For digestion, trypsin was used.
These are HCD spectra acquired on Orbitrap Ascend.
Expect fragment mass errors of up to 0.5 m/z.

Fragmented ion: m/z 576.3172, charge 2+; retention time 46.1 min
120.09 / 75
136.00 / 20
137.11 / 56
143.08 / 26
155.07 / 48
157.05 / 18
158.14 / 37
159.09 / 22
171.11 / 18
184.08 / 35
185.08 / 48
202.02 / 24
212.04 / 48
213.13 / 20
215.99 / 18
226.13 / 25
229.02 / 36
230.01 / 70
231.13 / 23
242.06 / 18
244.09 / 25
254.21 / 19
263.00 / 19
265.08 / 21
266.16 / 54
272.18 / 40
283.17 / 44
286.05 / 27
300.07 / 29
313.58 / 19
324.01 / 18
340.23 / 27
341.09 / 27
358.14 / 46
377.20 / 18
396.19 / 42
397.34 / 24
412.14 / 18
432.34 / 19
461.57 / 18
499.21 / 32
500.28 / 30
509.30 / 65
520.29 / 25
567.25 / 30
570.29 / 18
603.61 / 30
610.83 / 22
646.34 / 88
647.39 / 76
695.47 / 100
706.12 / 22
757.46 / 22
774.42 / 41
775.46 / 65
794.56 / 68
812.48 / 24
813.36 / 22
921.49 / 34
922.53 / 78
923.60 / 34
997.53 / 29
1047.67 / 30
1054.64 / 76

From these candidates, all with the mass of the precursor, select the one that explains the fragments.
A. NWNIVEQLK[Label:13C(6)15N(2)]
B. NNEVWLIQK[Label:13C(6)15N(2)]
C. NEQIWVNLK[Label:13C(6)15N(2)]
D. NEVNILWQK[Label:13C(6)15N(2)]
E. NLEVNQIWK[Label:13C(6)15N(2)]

B, peptide NNEVWLIQK[Label:13C(6)15N(2)]. Matching b and y ions: 4 for A, 11 for B, 3 for C, 6 for D and 4 for E.

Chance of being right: 0.99
Annotation:
137.11 y1-H2O
155.07 y1
159.09 imm(W)
212.04 b2-NH3
229.02 b2
265.08 y2-H2O
283.17 y2
358.14 b3
396.19 y3
509.30 y4
567.25 precursor-H2O²⁺
695.47 y5
794.56 y6
997.53 b8